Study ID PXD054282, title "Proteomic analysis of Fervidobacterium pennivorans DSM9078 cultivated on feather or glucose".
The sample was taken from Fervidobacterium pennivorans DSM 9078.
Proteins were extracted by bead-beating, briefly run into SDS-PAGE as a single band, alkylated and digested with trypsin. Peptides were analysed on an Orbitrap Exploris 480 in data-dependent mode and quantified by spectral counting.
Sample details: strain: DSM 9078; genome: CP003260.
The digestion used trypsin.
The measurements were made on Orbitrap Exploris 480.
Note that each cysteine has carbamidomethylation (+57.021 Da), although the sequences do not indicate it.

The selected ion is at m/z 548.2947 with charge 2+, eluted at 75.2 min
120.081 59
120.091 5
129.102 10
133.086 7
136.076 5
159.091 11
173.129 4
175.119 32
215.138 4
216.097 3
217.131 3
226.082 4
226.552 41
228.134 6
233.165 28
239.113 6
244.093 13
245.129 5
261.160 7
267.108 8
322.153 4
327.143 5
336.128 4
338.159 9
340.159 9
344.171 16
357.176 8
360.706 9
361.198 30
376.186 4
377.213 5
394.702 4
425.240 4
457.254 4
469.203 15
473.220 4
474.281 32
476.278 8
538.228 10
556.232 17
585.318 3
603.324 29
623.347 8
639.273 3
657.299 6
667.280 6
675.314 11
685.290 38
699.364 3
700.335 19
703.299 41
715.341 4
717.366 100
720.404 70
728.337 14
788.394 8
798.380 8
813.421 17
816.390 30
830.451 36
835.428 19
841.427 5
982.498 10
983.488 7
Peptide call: IFDPFVTTR
Estimated confidence: 99%
Modifications: none; Chemical formula: C52H78N12O14; Monoisotopic mass: 1094.5760 Da; Share of listed intensity explained: 27%; Bond coverage: 7 of 8; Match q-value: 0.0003; Protein match: histidine kinase (Ferpe_1008, H9UC74); Location: 55-63; Taxon: Fervidobacterium pennivorans
Peaks accounted for: 120.081: F immonium | 175.119: y1 | 233.165: a2 | 261.160: b2 | 360.706: y6++ | 376.186: b3 | 377.213: y3 | 476.278: y4 | 623.347: y5 | 720.404: y6 | 835.428: y7 | 982.498: y8